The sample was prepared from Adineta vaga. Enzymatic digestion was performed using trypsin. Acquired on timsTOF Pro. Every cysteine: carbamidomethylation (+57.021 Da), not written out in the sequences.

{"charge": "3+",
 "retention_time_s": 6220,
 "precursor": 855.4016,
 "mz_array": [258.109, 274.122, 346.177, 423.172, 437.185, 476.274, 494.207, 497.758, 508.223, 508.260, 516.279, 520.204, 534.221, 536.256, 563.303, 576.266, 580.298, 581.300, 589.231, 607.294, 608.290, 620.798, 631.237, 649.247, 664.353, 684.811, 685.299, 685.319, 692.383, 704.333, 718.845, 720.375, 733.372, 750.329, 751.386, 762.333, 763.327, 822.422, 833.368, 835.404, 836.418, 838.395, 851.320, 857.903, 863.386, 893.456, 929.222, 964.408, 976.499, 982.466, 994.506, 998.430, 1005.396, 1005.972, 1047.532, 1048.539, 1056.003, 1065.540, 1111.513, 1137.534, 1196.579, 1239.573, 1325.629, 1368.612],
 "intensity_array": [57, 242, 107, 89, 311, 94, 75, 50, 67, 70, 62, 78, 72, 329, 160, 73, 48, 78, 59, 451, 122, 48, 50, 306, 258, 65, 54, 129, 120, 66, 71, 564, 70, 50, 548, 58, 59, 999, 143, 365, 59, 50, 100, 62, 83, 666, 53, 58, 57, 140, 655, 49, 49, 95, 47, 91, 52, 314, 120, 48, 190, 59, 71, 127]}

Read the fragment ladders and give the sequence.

In neutral form, the 3+ precursor at m/z 855.4016 has a mass of 2563.183 Da.

Beginning at water plus a proton (19.018), read the y ions from the C-terminus:
y ion 476.274: +457.256 = an unread stretch
y ion 563.303: +87.029 = S
y ion 664.353: +101.050 = T
y ion 751.386: +87.033 = S
y ion 822.422: +71.036 = A
y ion 893.456: +71.034 = A
y ion 994.506: +101.050 = T
y ion 1065.540: +71.034 = A
y ion 1196.579: +131.039 = M
y ion 1325.629: +129.050 = E
Beyond the last y ion, up to the whole peptide (MH+): 1238.56 = an unread stretch

b-ion ladder, read starting at the N-terminus, from a single proton (1.007):
b2 274.122: +273.115 = a gap consistent with C(+57.02) + L/I, or S + W
b3 437.185: +163.063 = Y
b4 536.256: +99.071 = V
b5 607.294: +71.038 = A
b6 720.375: +113.081 = L/I
b7 835.404: +115.029 = D
b8 982.466: +147.062 = F
b9 1111.513: +129.047 = E
b10 1239.573: +128.060 = Q
b11 1368.612: +129.039 = E

Sequence with mass gaps: <273.115>YVALDFEQEMATAASTS<457.256>. L is written for L/I.

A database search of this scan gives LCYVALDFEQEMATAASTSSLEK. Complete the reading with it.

Gap 273.115 -> LC[Carbamidomethyl] (273.115)
Gap 457.256 -> SLEK (457.254)
The peptide's calculated mass is 2563.182 Da.

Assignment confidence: confident, 99%
Identified fragments:
ion	m/z
internal-EQ	258.109
b2+	274.122
internal-CYV	423.172
b3+	437.185
y4+	476.274
internal-CYVA	494.207
y10++	497.758
a4+	508.260
internal-DFEQ	520.204
internal-FEQE	534.221
b4+	536.256
y5+	563.303
b5+	607.294
y6+	664.353
a6+	692.383
b6+	720.375
y7-H2O+	733.372
y7+	751.386
y8+	822.422
b7+	835.404
y9+	893.456
y10-H2O+	976.499
b8+	982.466
y10+	994.506
y19-H2O++	1005.972
y11-H2O+	1047.532
y20-NH3++	1056.003
y11+	1065.540
b9+	1111.513
y21-NH3++	1137.534
y12+	1196.579
b10+	1239.573
y13+	1325.629
b11+	1368.612